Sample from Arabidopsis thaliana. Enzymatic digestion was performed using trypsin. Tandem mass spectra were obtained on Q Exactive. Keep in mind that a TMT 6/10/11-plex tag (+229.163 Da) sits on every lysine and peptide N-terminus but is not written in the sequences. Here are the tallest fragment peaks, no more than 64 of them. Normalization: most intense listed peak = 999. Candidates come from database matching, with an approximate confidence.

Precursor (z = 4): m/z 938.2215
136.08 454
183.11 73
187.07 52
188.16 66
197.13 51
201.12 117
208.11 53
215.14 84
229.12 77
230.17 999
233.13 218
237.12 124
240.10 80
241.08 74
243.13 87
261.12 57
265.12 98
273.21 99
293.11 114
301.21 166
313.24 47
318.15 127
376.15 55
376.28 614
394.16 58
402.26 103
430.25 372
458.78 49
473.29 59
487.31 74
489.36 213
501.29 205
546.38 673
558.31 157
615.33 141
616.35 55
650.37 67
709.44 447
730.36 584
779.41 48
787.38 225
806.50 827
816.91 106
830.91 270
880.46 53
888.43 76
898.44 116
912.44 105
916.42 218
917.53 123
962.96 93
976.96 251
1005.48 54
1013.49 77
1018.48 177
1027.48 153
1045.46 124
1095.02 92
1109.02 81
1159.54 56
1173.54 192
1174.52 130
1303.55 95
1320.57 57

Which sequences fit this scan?
AEAGGDGEEEEKYETYEIEVEQPYGLK (very strong)

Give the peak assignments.
376.28 = y(1) | 489.36 = y(2) | 546.38 = y(3) | 709.44 = y(4) | 806.50 = y(5) | 301.21 = b(1) | 430.25 = b(2) | 501.29 = b(3) | 558.31 = b(4) | 615.33 = b(5) | 730.36 = b(6) | 787.38 = b(7) | 916.42 = b(8) | 1045.46 = b(9) | 1303.55 = b(11) | 830.91 = b(12)++ | 912.44 = b(13)++ | 976.96 = b(14)++ | 1027.48 = b(15)++ | 1109.02 = b(16)++ | 1173.54 = b(17)++ | 917.53 = y(6)-NH3 | 1018.48 = b(15)-H2O++ | 273.21 = a(1) | 402.26 = a(2) | 473.29 = a(3) | 888.43 = a(8) | 187.07 = int. GE | 201.12 = int. EV-CO | 215.14 = int. EI-CO | 229.12 = int. EV | 233.13 = int. PY-CO | 237.12 = int. TY-CO | 243.13 = int. EI | 261.12 = int. PY | 265.12 = int. TY | 293.11 = int. YE | 318.15 = int. PYG | 376.15 = int. YET-H2O | 394.16 = int. YET | 487.31 = int. EK | 616.35 = int. EEK | 650.37 = int. EKY | 779.41 = int. EEKY | 136.08 = immonium Y | 230.17 = cleaved tag